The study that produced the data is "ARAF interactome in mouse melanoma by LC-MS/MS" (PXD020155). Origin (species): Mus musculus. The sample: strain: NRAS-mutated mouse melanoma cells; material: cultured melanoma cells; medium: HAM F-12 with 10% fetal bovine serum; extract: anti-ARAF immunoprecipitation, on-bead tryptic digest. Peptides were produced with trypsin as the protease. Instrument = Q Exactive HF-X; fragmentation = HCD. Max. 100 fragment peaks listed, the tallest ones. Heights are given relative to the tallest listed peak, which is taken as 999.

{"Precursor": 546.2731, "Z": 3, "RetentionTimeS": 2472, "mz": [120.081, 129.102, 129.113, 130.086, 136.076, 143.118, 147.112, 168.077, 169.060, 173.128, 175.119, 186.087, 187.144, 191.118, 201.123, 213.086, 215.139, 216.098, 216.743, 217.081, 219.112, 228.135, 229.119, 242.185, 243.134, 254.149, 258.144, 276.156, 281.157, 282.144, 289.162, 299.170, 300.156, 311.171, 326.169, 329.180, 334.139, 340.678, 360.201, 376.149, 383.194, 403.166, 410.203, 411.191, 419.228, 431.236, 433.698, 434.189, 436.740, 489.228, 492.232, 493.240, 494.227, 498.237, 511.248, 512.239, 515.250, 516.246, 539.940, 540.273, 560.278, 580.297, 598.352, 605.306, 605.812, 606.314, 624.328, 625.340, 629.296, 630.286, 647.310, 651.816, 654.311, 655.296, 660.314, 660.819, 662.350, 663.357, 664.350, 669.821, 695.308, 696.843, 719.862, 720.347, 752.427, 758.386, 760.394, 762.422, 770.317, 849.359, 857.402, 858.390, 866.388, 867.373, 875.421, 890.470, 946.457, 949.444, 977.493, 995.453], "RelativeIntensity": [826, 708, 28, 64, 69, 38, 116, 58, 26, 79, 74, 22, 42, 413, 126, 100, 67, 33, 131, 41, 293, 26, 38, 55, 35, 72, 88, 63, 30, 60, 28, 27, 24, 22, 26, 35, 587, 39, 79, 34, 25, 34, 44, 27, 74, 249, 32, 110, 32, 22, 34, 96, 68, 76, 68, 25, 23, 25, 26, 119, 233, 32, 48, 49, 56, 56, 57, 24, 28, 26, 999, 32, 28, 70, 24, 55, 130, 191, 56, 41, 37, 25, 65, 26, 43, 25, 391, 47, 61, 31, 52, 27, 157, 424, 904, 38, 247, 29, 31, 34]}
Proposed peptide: QGLETLKPDYSEQ[Deamidated]K - 99%
Modifications: deamidation on Q13 | Chemical formula: C71H113N17O27 | Explained intensity: 26% | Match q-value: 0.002 | Taxon: Mus musculus | Measured neutral mass: 1635.797 Da
Assignments: 147.112 = y1 +K, 276.156 = y2 +Q[Deamidated], 492.232 = y4 +SE, 655.296 = y5 +Y, 770.317 = y6 +D, 867.373 = y7 +P, 434.189 = y7++, 995.453 = y8 +K, 498.237 = y8++, 605.306 = y10++ +TL, 669.821 = y11++ +E, 186.087 = b2 +QG, 299.170 = b3 +L, 129.102 = y1-H2O, 130.086 = y1-NH3, 258.144 = y2-H2O, 849.359 = y7-H2O, 489.228 = y8-H2O++, 660.819 = y11-H2O++, 168.077 = b2-H2O, 169.060 = b2-NH3, 281.157 = b3-H2O, 282.144 = b3-NH3, 410.203 = b4-H2O, 411.191 = b4-NH3, 511.248 = b5-H2O, 512.239 = b5-NH3, 624.328 = b6-H2O, 752.427 = b7-H2O, 540.273 = precursor-H2O+++, 136.076 = Y immonium, 605.812 = y10++ M+1, 606.314 = y10++ M+2